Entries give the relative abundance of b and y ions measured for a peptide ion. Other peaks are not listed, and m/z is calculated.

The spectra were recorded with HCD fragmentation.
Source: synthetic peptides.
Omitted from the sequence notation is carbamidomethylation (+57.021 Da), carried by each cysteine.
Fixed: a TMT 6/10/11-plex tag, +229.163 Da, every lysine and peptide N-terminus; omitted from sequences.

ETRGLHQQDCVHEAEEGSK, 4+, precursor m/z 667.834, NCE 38
647.84(100) b9^2
727.85(55) b10^2
520.33(41) y3
649.37(26) y4
777.39(26) b11^2
778.41(25) y5
849.45(25) y6
376.28(21) y1
462.27(20) b6^2
526.30(17) b7^2
432.23(15) b9^3
590.33(14) b8^2
463.31(11) y2
978.49(10) y7
359.21(9) b1
607.30(6) b13^3
485.57(5) b10^3
564.28(5) b12^3
923.53(5) b6
351.20(3) b7^3
786.47(3) b5
337.20(2) b4^2
393.89(2) b8^3
616.36(2) b3
845.92(2) b12^2
1051.58(2) b7
1115.55(2) y8
1294.67(2) b9
308.68(1) b3^2
393.74(1) b5^2
558.28(1) y8^2
630.97(1) b14^3
910.44(1) b13^2

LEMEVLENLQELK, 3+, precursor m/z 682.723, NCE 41
732.38(100) b4
831.45(84) b5
376.28(59) y1
489.36(47) y2
618.40(39) y3
944.53(27) b6
746.46(24) y4
472.30(20) b2
603.34(18) b3
1073.58(17) b7
343.25(10) b1
1187.62(9) b8
859.55(5) y5
973.59(2) y6
1102.63(1) y7
1300.70(1) b9

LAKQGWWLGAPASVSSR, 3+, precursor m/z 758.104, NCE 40
831.43(100) y9
571.86(78) b6^2
703.37(73) y7
175.12(67) y1
944.52(59) y10
478.82(58) b5^2
343.25(54) b1
664.90(52) b7^2
749.95(38) b9^2
1130.60(34) y11
414.29(29) b2
785.47(28) b10^2
450.31(25) b4^2
721.44(22) b8^2
774.41(21) y8
956.63(21) b5
386.28(18) b3^2
535.28(16) y5
1373.70(14) y13
606.32(13) y6
349.18(12) y3
965.53(12) y16^2
1142.71(12) b6
262.15(10) y2
687.35(8) y13^2
899.61(8) b4
1049.60(8) b16^2
1316.67(8) y12
869.51(6) b12^2
1501.75(6) y14
352.19(5) y7^2
930.01(5) y15^2
1328.79(3) b7

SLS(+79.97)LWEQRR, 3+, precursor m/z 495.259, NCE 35
230.14(100) y3^2
175.12(51) y1
444.25(30) y6^2
430.29(16) b2
387.70(14) y5^2
459.28(10) y3
317.20(9) b1
294.66(8) y4^2
588.32(8) y4
166.11(2) y2^2
331.22(2) y2
774.40(2) y5

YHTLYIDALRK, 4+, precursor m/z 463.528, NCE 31
554.34(100) y7^2
610.88(39) y8^2
358.75(32) y4^2
472.81(29) y6^2
530.29(23) b2
316.17(22) b3^2
265.65(16) b2^2
393.23(14) b1
661.41(14) y9^2
416.27(12) y5^2
376.28(11) y1
631.34(8) b3
372.72(5) b4^2
492.61(5) b10^3
454.25(3) b5^2
568.30(3) b7^2
744.42(3) b4

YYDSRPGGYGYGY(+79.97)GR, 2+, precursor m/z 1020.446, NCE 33
671.32(100) b3
685.29(30) y12^2
1369.57(22) y12
1126.44(21) y10
914.46(20) b5
393.23(15) b1
175.12(10) y1
556.30(7) b2
752.28(7) y6
532.19(6) y4
933.39(6) b14^2
824.33(5) y14^2
232.14(4) y2
673.32(4) b10^2
695.25(4) y5
758.36(4) b4
1125.55(3) b8
475.17(2) y3
1029.38(2) y9
1068.53(2) b7

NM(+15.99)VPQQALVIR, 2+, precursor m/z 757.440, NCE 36
924.56(100) y8
344.21(32) b1
175.12(31) y1
590.32(26) b3
491.25(22) b2
1023.63(19) y9
1014.52(7) b7
571.39(6) y5
815.43(6) b5
288.20(5) y2
387.27(5) y3
500.36(3) y4
699.45(3) y6
827.51(3) y7
943.49(3) b6
1127.61(3) b8

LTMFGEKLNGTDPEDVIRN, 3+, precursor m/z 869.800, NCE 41
842.44(100) y7
343.25(41) b1
501.31(37) y4
883.48(37) b12^2
444.30(29) b2
575.34(22) b3
633.37(19) b7^2
616.34(12) y5
722.41(12) b4
908.47(12) b6
746.93(10) b9^2
1054.04(10) b15^2
689.91(9) b8^2
779.43(6) b5
133.06(5) y1
289.16(5) y2
402.25(5) y3
775.44(5) b10^2
825.97(3) b11^2
1115.53(3) y10
1229.58(3) y11

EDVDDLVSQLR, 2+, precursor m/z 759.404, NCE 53
474.24(100) b2
175.12(86) y1
803.36(84) b5
359.21(40) b1
688.34(33) b4
573.31(14) b3
288.20(11) y2
715.45(8) y6
503.29(6) y4
916.45(6) b6
830.47(3) y7
602.36(2) y5

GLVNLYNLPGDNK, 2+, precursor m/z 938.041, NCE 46
400.28(100) b2
287.19(99) b1
613.39(98) b4
499.34(53) b3
490.32(33) y2
726.47(23) b5
759.42(21) y5
376.28(19) y1
889.53(7) b6
1003.58(6) b7
662.37(5) y4
605.35(4) y3
872.50(3) y6
986.55(2) y7

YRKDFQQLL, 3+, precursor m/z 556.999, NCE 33
511.31(100) b4^2
712.91(75) b7^2
648.88(33) b6^2
769.45(22) b8^2
132.10(20) y1
245.19(17) y2
584.85(16) b5^2
648.37(6) y5
373.24(5) y3
453.80(3) b3^2

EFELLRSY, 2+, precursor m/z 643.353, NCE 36
635.32(100) b3
748.41(92) b4
509.30(39) b6^2
927.49(39) y7
861.49(33) b5
651.38(27) y5
359.21(24) b1
269.11(16) y2
506.28(14) b2
182.08(13) y1
780.43(10) y6
552.82(9) b7^2
425.21(8) y3
538.30(6) y4